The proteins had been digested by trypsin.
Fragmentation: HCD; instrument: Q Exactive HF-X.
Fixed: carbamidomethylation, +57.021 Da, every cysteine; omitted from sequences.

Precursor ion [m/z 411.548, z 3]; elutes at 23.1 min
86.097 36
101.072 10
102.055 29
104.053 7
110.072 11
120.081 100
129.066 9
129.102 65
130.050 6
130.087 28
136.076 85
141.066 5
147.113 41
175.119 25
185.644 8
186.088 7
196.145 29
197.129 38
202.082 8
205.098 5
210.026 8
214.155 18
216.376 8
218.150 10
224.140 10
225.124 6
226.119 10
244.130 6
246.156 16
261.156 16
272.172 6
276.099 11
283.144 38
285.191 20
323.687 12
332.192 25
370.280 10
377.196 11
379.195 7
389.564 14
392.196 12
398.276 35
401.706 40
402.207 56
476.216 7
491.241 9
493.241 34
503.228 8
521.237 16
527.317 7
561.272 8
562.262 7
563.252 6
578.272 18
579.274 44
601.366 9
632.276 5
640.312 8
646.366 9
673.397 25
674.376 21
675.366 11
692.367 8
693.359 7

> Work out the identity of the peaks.
| m/z | ion |
|---|---|
| 147.113 | y1 +K |
| 261.156 | y2 +N |
| 392.196 | y3 +M |
| 521.237 | y4 +E |
| 285.191 | b3 +KGV |
| 398.276 | b4 +I |
| 527.317 | b5 +E |
| 129.102 | y1-H2O |
| 130.087 | y1-NH3 |
| 244.130 | y2-NH3 |
| 503.228 | y4-H2O |
| 632.276 | y5-NH3 |
| 370.280 | a4 |
| 86.097 | imm L/I |
| 101.072 | imm Q |
| 102.055 | imm E |
| 104.053 | imm M |

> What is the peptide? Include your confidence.
KGVIEGQEMNK
How sure: 99%
Other possibilities: none close

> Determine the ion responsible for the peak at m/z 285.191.
The signal at m/z 285.191 corresponds to b3, namely the first 3 residues (KGV), charge 1+.